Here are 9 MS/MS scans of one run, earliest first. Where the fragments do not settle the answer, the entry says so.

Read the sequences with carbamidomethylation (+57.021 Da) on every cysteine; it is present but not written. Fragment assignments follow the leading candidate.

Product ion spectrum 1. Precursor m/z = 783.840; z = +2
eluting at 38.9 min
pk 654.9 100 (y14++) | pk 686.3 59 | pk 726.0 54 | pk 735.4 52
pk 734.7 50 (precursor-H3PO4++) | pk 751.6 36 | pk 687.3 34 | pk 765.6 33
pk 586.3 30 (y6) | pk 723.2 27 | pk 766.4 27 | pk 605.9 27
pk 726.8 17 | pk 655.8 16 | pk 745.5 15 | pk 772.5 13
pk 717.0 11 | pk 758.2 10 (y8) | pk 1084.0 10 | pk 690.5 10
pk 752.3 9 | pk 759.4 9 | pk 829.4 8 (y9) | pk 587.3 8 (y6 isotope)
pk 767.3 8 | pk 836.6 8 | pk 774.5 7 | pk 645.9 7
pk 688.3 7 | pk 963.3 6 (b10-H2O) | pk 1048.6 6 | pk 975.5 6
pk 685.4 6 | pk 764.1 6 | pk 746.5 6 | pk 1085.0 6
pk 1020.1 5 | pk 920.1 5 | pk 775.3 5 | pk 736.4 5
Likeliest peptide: EEPAS(+79.97)GSAATPAAAEK, 0.55 or EEPASGS(+79.97)AATPAAAEK, 0.35
Precursor neutral mass: 1565.665 Da

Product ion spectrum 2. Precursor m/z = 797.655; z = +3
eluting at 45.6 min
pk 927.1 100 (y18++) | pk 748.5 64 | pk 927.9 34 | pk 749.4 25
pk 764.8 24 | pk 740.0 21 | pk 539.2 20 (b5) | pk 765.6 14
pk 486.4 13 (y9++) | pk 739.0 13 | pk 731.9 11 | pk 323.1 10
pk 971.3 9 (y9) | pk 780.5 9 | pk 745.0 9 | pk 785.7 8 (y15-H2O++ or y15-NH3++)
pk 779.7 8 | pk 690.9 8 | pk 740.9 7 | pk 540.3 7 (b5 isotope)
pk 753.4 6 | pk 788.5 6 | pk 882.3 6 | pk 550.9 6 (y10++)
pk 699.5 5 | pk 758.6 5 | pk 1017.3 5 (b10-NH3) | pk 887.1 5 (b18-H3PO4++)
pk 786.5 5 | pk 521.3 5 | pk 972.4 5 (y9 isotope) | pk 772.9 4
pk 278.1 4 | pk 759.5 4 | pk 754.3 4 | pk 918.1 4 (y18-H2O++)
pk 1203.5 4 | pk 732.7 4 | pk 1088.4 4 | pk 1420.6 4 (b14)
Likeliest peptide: ESPPQPPADDGAEEPGS(+79.97)ETSDAK, 0.40 or ESPPQPPADDGAEEPGSETS(+79.97)DAK, 0.35 or ESPPQPPADDGAEEPGSET(+79.97)SDAK, 0.15
Precursor neutral mass: 2389.943 Da

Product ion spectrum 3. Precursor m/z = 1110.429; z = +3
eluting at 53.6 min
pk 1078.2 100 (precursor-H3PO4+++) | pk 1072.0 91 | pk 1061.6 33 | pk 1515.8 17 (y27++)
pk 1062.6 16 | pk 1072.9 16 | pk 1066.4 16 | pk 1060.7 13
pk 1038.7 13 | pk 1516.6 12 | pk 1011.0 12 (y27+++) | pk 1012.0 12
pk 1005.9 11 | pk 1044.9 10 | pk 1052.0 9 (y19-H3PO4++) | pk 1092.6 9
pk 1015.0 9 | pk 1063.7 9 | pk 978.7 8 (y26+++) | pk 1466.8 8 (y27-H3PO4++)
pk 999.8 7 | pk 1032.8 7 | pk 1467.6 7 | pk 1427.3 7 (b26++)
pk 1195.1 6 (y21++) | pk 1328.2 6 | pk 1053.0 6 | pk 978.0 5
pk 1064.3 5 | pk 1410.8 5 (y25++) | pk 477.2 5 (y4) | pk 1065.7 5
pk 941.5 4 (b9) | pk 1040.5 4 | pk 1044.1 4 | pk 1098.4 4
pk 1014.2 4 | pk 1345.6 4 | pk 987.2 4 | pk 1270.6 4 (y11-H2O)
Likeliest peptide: TPTPLMANDSTETS(+79.97)EAGEEEEDHEGDSENK, 0.25 or TPTPLMANDS(+79.97)TETSEAGEEEEDHEGDSENK, 0.20 or TPTPLMANDSTETSEAGEEEEDHEGDS(+79.97)ENK, 0.15 or TPTPLMANDSTET(+79.97)SEAGEEEEDHEGDSENK, 0.15
Precursor neutral mass: 3328.265 Da

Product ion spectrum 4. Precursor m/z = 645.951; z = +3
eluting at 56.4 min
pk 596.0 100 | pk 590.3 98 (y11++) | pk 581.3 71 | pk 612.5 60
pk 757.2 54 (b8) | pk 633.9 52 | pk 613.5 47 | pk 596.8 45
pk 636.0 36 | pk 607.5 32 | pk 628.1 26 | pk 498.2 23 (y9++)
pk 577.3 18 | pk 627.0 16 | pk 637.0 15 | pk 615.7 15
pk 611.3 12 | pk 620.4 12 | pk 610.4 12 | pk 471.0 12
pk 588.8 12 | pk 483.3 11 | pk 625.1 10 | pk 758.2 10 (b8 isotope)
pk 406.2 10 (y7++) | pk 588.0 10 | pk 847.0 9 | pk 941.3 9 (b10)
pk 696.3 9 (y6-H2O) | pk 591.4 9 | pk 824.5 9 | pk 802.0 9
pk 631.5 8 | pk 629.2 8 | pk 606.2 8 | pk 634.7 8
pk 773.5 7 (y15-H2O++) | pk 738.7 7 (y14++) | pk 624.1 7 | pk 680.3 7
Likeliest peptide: MGPSSSPIPSPSPS(+79.97)PTDSK, 0.25 or MGPSSSPIPSPSPSPTDS(+79.97)K, 0.15 or MGPSSSPIPSPS(+79.97)PSPTDSK, 0.10 or MGPSSSPIPSPSPSPT(+79.97)DSK, 0.05
Precursor neutral mass: 1934.831 Da

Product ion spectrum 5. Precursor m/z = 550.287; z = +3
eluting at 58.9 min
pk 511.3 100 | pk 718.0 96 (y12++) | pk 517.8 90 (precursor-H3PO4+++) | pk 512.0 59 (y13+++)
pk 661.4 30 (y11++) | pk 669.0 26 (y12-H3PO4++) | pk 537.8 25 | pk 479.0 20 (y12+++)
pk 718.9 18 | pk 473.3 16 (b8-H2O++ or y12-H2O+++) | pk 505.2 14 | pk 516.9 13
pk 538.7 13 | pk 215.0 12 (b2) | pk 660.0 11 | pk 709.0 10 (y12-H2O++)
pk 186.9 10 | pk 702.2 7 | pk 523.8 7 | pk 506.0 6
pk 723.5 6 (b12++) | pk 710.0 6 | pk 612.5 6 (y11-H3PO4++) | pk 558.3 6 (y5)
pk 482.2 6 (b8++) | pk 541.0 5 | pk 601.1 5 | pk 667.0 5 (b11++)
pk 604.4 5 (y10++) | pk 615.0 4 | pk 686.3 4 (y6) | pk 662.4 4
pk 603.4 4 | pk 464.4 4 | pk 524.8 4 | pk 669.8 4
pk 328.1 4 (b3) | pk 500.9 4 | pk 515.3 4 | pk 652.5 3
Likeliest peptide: DVINRS(+79.97)PTQLQLGK, 0.90 or DVINRSPT(+79.97)QLQLGK, 0.05
Precursor neutral mass: 1647.839 Da

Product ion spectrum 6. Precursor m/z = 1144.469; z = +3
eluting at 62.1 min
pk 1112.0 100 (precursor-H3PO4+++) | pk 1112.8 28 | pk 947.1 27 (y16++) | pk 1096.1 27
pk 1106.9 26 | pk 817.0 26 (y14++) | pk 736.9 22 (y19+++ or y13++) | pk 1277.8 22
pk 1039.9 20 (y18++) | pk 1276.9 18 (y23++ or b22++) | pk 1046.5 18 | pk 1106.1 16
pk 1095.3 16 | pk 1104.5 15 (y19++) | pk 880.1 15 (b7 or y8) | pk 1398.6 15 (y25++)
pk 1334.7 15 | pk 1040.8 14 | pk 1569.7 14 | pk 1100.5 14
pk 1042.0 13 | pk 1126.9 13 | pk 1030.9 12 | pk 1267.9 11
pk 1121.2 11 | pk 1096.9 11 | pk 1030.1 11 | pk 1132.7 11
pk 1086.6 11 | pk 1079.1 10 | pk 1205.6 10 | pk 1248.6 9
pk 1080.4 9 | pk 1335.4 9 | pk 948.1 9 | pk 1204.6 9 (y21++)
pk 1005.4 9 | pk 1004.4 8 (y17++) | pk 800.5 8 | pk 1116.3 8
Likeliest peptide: VPT(+79.97)EEEDGSSLEADMECPNQRPTESSDVDK, 0.45 or VPTEEEDGS(+79.97)SLEADMECPNQRPTESSDVDK, 0.35 or VPTEEEDGSS(+79.97)LEADMECPNQRPTESSDVDK, 0.05
Precursor neutral mass: 3430.385 Da

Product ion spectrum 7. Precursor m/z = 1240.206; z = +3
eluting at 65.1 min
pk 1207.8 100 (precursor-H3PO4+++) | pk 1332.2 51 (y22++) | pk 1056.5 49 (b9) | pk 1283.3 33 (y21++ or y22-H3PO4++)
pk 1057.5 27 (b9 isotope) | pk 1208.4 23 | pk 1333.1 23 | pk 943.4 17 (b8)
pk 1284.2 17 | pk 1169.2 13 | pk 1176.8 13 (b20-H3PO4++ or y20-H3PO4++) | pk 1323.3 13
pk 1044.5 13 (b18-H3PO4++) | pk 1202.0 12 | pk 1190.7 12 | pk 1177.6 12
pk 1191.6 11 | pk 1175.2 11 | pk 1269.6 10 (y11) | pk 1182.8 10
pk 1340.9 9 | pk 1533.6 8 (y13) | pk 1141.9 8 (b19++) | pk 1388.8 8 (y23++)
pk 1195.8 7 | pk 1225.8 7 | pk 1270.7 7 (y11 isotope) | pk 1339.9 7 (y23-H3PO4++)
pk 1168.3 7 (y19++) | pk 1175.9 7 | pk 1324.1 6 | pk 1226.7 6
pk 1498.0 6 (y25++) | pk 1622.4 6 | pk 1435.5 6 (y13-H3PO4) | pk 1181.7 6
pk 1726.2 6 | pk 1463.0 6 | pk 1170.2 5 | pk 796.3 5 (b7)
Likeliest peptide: LHESEEAFIPDDSSQYRT(+79.97)PS(+79.97)PGEQQQVQEVK, 0.35 or LHESEEAFIPDDS(+79.97)SQYRTPS(+79.97)PGEQQQVQEVK, 0.20 or LHESEEAFIPDDSS(+79.97)QYRTPS(+79.97)PGEQQQVQEVK, 0.20 or LHESEEAFIPDDSSQY(+79.97)RTPS(+79.97)PGEQQQVQEVK, 0.05
Precursor neutral mass: 3717.596 Da

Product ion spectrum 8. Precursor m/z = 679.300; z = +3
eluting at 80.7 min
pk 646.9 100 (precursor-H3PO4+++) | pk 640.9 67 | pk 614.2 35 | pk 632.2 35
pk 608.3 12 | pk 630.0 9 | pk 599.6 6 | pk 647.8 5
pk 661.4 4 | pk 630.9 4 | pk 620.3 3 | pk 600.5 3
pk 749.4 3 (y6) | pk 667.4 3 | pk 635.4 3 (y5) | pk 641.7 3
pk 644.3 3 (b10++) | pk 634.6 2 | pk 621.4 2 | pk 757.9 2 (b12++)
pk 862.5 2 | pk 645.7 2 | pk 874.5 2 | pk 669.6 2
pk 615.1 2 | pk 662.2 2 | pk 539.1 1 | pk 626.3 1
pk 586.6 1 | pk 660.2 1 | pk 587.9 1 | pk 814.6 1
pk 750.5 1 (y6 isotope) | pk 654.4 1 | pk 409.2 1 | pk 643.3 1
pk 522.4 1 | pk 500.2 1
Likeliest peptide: RDQATS(+79.97)MS(+79.97)HINLLFSR, 0.55 or RDQAT(+79.97)SMS(+79.97)HINLLFSR, 0.25 or RDQAT(+79.97)S(+79.97)MSHINLLFSR, 0.10
Precursor neutral mass: 2034.878 Da

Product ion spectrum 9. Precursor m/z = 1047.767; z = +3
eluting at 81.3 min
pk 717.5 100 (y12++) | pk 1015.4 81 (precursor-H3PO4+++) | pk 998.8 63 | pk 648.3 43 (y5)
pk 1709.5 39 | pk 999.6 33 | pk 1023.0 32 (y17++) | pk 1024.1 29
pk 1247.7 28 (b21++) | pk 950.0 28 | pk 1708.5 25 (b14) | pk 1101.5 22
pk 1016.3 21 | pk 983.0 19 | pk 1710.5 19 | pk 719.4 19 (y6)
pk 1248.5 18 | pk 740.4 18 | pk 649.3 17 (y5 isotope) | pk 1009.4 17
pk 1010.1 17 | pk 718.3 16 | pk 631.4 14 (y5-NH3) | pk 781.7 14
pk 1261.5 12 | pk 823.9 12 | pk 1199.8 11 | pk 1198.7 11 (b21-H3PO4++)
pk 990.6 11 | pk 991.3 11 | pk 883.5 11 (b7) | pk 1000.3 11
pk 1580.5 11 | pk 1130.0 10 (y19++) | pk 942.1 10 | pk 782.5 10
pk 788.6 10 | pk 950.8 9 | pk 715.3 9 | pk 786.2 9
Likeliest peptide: (-17.03)-QREMLLEDVGS(+79.97)EEEPEEDDEAPFQEK, 0.90
Precursor neutral mass: 3140.279 Da

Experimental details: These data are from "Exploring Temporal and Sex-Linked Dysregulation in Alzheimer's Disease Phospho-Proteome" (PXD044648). Source organism: Mus musculus. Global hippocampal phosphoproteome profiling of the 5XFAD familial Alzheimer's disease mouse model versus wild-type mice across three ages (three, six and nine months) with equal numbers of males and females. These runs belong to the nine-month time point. The sample: material: hippocampus; time: 9 months of age; extract: TiO2-enriched phosphopeptides. The proteins were cleaved with trypsin. Which instrument and fragmentation? LTQ Orbitrap Elite and CID. Fragments were measured at unit resolution, so match them within 0.5 m/z.